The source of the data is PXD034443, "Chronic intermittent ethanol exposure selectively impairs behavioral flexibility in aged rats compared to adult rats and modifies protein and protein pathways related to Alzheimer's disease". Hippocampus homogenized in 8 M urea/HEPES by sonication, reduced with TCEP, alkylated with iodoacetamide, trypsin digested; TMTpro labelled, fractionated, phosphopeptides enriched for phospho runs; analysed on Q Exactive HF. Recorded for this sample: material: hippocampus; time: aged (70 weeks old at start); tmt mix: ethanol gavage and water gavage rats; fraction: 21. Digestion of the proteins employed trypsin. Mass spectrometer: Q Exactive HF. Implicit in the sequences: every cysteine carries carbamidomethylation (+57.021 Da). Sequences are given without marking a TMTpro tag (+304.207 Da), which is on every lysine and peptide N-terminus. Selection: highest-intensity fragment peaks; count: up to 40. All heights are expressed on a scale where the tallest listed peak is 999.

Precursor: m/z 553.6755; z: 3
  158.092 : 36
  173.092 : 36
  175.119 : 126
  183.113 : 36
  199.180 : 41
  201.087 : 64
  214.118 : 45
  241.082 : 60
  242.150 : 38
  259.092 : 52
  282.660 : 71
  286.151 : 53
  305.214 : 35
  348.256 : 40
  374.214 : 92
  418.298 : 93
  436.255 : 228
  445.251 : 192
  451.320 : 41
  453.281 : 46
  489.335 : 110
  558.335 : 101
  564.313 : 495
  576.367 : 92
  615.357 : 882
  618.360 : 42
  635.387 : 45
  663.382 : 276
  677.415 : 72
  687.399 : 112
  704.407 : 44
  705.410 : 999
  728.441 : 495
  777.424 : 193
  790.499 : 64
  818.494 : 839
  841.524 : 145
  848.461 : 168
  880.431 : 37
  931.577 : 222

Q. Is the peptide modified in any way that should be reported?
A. No, there is none to report.

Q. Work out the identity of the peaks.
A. 158.092 = y1-NH3, 175.119 = y1, 242.150 = internal-GLA, 286.151 = y2-NH3, 305.214 = tag ion, 374.214 = y3, 418.298 = b1, 445.251 = y4, 489.335 = b2, 558.335 = y5, 576.367 = b3, 615.357 = y6, 677.415 = a4, 687.399 = b4-H2O, 705.410 = b4, 728.441 = y7, 790.499 = a5, 818.494 = b5, 841.524 = y8, 931.577 = b6

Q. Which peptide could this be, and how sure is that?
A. LASELLLGLAAQR - 0.99